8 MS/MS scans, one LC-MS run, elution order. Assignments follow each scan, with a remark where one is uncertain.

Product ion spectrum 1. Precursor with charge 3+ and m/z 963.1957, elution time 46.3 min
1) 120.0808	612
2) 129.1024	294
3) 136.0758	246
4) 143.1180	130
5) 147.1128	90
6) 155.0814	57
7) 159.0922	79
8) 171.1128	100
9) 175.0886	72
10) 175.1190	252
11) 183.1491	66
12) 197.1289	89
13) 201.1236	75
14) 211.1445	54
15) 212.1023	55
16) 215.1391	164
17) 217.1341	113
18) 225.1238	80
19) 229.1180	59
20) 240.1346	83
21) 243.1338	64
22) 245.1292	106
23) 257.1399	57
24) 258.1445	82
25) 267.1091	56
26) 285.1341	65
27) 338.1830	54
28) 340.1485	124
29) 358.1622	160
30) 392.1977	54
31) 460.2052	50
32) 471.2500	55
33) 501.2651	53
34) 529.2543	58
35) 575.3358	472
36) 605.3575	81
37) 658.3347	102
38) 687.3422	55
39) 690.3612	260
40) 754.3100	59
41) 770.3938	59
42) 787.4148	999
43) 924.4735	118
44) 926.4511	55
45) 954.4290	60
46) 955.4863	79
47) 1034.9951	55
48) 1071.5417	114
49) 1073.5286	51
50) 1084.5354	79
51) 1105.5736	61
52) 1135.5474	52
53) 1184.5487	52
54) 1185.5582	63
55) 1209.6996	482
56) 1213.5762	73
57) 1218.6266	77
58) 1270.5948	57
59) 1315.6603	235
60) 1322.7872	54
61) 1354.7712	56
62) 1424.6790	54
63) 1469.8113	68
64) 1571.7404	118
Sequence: TKGGMIVDVFGIEAFLPGSQIDVKPIR
Probability correct: 60%
Also possible: something else, probability 40%
Fragment matches:
120.0808,imm F
175.1190,y1
229.1180,b5-H2O^2
605.3575,y11^2
1105.5736,b11
1209.6996,y11
1322.7872,y12
Likely co-fragmented peptide: ELDLFSLHEEGPGFPFFHPNGMVIR/3 at m/z 962.47, with b2 243.1338, b3 358.1622, b4 471.2500, y5 575.3358, b8 955.4863, b9 1084.5354, b10 1213.5762, b11 1270.5948, b13 1424.6790, b14 1571.7404

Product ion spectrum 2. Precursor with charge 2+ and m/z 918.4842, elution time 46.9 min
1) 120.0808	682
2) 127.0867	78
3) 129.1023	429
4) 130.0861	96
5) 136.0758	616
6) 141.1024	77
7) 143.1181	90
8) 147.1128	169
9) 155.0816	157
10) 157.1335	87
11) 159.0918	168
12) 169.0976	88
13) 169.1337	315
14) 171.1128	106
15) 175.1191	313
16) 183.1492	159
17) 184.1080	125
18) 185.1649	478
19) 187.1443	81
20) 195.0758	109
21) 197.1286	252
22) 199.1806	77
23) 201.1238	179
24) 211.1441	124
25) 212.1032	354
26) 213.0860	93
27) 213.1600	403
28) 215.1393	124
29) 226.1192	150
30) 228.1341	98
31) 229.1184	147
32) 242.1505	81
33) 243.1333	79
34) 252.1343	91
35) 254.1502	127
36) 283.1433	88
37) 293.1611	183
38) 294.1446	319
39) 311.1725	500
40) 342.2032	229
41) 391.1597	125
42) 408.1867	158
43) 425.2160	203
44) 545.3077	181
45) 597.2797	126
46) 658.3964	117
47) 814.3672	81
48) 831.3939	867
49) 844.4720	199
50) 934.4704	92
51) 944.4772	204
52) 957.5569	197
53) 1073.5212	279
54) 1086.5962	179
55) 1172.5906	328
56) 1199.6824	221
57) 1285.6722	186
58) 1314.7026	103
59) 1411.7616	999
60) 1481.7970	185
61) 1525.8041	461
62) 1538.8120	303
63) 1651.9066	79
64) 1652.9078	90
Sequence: NPVNPDLELWIGALER
Probability correct: 99%
Mass error: -2.1 ppm
Fragment matches:
159.0918,imm W
175.1191,y1
184.1080,a2
195.0758,b2-NH3
212.1032,b2
242.1505,IGA internal
293.1611,b3-H2O
294.1446,b3-NH3
311.1725,b3
408.1867,b4-NH3
425.2160,b4
545.3077,y5
658.3964,y6
844.4720,y7
957.5569,y8
1086.5962,y9
1199.6824,y10
1314.7026,y11
1411.7616,y12
1525.8041,y13

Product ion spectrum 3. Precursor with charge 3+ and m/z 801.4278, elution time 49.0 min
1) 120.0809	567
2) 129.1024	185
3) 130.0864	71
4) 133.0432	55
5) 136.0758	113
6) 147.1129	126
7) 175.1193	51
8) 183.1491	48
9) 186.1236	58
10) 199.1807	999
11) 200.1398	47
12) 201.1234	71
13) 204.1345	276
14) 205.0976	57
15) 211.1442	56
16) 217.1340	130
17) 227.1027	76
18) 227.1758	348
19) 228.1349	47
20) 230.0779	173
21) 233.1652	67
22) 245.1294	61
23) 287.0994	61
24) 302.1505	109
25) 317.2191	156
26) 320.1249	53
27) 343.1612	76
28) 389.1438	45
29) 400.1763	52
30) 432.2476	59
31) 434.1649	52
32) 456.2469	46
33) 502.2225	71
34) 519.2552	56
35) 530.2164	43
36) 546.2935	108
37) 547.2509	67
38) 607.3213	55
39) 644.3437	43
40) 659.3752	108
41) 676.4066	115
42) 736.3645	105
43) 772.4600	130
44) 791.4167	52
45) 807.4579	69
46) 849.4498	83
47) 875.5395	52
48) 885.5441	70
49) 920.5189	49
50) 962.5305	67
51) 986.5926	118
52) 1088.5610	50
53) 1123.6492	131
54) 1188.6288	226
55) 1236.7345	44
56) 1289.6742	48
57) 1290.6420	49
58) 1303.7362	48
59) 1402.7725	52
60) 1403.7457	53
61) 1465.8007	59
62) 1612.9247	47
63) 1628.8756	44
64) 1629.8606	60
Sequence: DGGVTVAISTVLTPELIEEGFVR
Probability correct: 90%
Mass error: -5.2 ppm
Fragment matches:
120.0809,imm F
175.1193,y1
230.0779,b3
546.2935,y9^2
607.3213,y5
736.3645,y6
849.4498,y7
962.5305,y8
1188.6288,y10
1289.6742,y11
1402.7725,y12

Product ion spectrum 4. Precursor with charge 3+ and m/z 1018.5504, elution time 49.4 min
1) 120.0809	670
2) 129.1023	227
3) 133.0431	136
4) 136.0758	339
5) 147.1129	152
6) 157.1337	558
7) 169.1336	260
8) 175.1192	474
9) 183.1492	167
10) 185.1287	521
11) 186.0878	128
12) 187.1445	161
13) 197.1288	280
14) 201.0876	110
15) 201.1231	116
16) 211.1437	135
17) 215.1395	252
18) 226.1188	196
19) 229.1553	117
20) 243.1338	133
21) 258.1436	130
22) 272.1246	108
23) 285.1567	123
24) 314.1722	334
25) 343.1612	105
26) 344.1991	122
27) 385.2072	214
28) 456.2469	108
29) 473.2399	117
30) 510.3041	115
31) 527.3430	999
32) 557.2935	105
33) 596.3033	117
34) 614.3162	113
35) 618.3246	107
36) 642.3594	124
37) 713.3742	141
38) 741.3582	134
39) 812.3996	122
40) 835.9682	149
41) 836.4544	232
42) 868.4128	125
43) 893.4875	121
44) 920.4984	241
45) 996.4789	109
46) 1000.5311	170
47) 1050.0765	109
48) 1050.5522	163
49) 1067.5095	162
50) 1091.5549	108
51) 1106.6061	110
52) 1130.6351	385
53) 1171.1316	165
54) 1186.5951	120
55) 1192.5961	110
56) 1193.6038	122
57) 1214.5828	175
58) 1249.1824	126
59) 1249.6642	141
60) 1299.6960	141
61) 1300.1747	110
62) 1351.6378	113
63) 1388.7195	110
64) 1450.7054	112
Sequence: ALEAATGVEIVVDDTPEAIVLSAFDPVRR
Probability correct: 90%
Mass error: +7.0 ppm
Fragment matches:
120.0809,imm F
157.1337,a2
169.1336,PV-CO internal
175.1192,y1
185.1287,b2
197.1288,PV internal
201.0876,EA internal
201.1231,LS internal
215.1395,LE-CO internal
243.1338,LE internal
258.1436,TGV internal
272.1246,EAA internal
314.1722,b3
385.2072,b4
456.2469,b5
527.3430,y4
557.2935,b6
596.3033,b7-H2O
614.3162,b7
835.9682,y15^2
893.4875,y16^2
1000.5311,y18^2
1050.0765,y19^2
1106.6061,y20^2
1171.1316,y21^2
1249.1824,y23^2
1299.6960,y24^2

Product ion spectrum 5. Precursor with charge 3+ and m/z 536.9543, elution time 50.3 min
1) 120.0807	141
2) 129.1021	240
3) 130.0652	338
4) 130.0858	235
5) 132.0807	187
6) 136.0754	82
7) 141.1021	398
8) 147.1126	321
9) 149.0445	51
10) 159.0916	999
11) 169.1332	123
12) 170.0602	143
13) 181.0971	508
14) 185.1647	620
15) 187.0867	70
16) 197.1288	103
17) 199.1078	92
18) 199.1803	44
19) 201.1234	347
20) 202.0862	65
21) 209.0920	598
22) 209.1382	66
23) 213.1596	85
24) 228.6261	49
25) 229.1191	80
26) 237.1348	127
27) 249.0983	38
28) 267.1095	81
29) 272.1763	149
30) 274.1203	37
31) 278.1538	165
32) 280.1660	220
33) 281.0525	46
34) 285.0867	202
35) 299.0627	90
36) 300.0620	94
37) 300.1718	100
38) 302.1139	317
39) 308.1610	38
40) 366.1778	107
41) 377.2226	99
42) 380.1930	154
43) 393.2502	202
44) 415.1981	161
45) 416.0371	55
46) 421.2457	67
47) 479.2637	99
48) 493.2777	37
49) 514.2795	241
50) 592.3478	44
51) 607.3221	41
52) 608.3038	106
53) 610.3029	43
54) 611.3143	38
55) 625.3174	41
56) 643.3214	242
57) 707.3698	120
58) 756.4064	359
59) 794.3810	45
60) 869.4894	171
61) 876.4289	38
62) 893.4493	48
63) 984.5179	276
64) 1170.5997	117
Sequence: EPVIWDILEHVMK
Probability correct: 99%
Mass error: +1.8 ppm
Fragment matches:
129.1021,y1-H2O
130.0858,y1-NH3
147.1126,y1
159.0916,imm W
199.1078,a2
209.0920,b2-H2O
278.1538,y2
308.1610,b3-H2O
366.1778,EHV internal
377.2226,y3
380.1930,LEH internal
415.1981,IWD internal
421.2457,b4-H2O
479.2637,LEHV internal
493.2777,ILEH internal
514.2795,y4
607.3221,b5-H2O
611.3143,PVIWD internal
625.3174,y5-H2O
643.3214,y5
756.4064,y6
869.4894,y7
984.5179,y8
1170.5997,y9

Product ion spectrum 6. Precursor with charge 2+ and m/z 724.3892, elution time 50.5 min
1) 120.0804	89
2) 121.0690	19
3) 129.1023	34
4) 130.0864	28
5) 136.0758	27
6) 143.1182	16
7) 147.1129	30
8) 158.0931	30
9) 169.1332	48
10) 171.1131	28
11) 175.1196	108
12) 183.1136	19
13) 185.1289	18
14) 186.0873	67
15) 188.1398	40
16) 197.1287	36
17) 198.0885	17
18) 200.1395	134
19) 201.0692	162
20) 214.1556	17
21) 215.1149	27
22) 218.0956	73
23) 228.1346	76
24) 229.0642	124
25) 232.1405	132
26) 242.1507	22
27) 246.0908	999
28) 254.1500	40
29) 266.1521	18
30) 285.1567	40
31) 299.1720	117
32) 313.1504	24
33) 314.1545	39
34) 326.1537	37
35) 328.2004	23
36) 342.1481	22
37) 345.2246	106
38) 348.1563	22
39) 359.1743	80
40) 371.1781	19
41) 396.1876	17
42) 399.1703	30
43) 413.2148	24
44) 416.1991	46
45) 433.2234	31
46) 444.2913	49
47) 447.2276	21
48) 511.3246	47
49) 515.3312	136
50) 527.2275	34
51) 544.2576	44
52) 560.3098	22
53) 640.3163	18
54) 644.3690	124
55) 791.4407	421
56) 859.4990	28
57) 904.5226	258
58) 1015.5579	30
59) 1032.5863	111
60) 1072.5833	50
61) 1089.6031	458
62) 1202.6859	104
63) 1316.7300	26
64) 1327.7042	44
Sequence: MNIGQIFEAVLGR
Probability correct: 99%
Mass error: -1.0 ppm
Fragment matches:
120.0804,imm F
143.1182,IG-CO internal
158.0931,y1-NH3
171.1131,IG internal
175.1196,y1
186.0873,GQ internal
200.1395,NI-CO internal
214.1556,QI-CO internal
215.1149,y2-NH3
218.0956,a2
228.1346,NI internal
229.0642,b2-NH3
232.1405,y2
242.1507,QI internal
246.0908,b2
285.1567,NIG internal
299.1720,IGQ internal
328.2004,y3-NH3
342.1481,b3-NH3
345.2246,y3
348.1563,FEA internal
359.1743,b3
399.1703,b4-NH3
413.2148,NIGQ internal
416.1991,b4
444.2913,y4
515.3312,y5
527.2275,b5-NH3
544.2576,b5
640.3163,b6-NH3
644.3690,y6
791.4407,y7
904.5226,y8
1015.5579,y9-NH3
1032.5863,y9
1072.5833,y10-NH3
1089.6031,y10
1202.6859,y11
1316.7300,y12

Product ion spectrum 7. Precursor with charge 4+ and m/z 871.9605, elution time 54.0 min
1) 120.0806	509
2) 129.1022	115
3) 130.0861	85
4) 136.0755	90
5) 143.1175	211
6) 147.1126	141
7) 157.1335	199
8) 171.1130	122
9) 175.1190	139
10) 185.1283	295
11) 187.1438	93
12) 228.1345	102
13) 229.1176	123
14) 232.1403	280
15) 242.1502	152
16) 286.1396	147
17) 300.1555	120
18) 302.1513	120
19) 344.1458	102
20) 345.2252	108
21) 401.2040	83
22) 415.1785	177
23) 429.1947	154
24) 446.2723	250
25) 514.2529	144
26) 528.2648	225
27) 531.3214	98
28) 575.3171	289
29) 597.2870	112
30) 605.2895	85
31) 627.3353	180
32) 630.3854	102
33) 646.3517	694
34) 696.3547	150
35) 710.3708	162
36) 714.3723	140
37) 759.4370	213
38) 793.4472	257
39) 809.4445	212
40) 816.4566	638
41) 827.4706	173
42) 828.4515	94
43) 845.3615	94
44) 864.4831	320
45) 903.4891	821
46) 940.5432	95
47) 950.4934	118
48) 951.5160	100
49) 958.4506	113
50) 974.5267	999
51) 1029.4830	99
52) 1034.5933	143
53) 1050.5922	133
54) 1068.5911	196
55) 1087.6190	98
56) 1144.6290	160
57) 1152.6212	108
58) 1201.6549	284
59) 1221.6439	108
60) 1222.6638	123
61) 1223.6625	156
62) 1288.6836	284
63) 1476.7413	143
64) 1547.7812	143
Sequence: IADEVVSIIAGLAATEVEGVAGMSGGIASGIAETLGR
Probability correct: 99%
Mass error: -0.0 ppm
Fragment matches:
143.1175,GL-CO internal
157.1335,a2
171.1130,GL internal
175.1190,y1
185.1283,b2
228.1345,GVA internal
229.1176,EV internal
232.1403,y2
242.1502,IAG internal
286.1396,VEG internal
300.1555,b3
344.1458,DEV internal
345.2252,y3
401.2040,a4
429.1947,b4
446.2723,y4
528.2648,b5
575.3171,y5
627.3353,b6
646.3517,y6
696.3547,b7-H2O
710.3708,y15^2
714.3723,b7
759.4370,y7
809.4445,b8-H2O
816.4566,y8
903.4891,y9
940.5432,b9
974.5267,y10
1050.5922,b11-H2O
1068.5911,b11
1087.6190,y11
1144.6290,y12
1201.6549,y13
1288.6836,y14
1476.7413,y16
1547.7812,y17

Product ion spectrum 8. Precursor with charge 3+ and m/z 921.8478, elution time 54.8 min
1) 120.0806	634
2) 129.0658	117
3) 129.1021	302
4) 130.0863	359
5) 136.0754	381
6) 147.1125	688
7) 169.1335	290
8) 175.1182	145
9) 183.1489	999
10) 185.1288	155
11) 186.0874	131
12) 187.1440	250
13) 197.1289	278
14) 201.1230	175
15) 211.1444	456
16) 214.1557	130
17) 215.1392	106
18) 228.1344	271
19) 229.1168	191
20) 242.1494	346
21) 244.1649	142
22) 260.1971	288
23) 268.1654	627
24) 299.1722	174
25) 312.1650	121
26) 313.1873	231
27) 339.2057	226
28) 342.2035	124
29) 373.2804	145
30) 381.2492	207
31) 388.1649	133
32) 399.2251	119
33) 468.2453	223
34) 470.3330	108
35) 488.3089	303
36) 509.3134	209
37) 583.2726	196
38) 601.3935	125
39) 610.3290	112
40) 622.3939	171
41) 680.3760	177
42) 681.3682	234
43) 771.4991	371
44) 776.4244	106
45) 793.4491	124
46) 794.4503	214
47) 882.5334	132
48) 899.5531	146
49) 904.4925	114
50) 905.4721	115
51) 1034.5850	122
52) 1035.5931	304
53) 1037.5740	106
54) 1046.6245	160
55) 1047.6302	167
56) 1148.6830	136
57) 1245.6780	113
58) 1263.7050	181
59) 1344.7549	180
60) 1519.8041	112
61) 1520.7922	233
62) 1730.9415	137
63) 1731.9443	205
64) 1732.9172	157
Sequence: LNANPVAIQIPIGAEDTFQGLIDLIK
Probability correct: 99%
Mass error: -0.1 ppm
Fragment matches:
120.0806,imm F
129.1021,y1-H2O
130.0863,y1-NH3
147.1125,y1
187.1440,y3^2
228.1344,b2
242.1494,IGA internal
260.1971,y2
268.1654,PVA internal
299.1722,b3
313.1873,AIQ internal
339.2057,QIP internal
342.2035,LID internal
373.2804,y3
381.2492,PVAI internal
399.2251,GLID internal
468.2453,PIGAE internal
488.3089,y4
583.2726,PIGAED internal
601.3935,y5
622.3939,PVAIQI internal
680.3760,b7
771.4991,y7
776.4244,b8-NH3
793.4491,b8
882.5334,y8-NH3
899.5531,y8
904.4925,b9-NH3
1046.6245,y9
1047.6302,y9 isotope
1245.6780,y11-NH3
1519.8041,y14

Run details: Protein cleavage by trypsin. Run on Q Exactive HF, fragmented with HCD.